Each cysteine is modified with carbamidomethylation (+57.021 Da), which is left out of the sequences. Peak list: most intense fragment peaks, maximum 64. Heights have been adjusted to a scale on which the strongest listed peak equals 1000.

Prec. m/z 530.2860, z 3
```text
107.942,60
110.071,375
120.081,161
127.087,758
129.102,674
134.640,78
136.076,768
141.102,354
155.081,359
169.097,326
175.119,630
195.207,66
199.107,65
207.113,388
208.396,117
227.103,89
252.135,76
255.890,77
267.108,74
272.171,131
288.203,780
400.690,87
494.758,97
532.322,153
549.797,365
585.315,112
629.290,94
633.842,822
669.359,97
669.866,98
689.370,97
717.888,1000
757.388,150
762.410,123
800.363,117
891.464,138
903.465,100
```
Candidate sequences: {"GPPAPAPEVEELARR": "good, 90%"}
Chemical formula: C69H113N21O22
Theoretical neutral mass: 1587.8369 Da
Precursor mass error: -0.5 ppm
Explained intensity: 51%
Bond coverage: 6 of 14
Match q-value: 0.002
Protein: Nestin (NES, P48681)
Protein positions: 167-181
Organism: Homo sapiens
Precursor neutral mass: 1587.836 Da
Residues the ladder does not order: G1-P2, P7-R14
Assigned peaks: 127.087 = a2, 141.102 = internal PA-CO, 155.081 = b2, 169.097 = internal PA, 175.119 = y1, 199.107 = internal PE-CO, 227.103 = internal PE, 252.135 = b3, 549.797 = y9 2+, 585.315 = y10 2+, 633.842 = y11 2+, 669.359 = y12 2+, 669.866 = y12 2+ isotope, 717.888 = y13 2+

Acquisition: Derived from Homo sapiens. The sample: run type: fraction series; material: kidney cortex biopsy, pooled; fraction: gel slice 04. Proteins were digested with trypsin. Mass spectrometer: Q Exactive HF.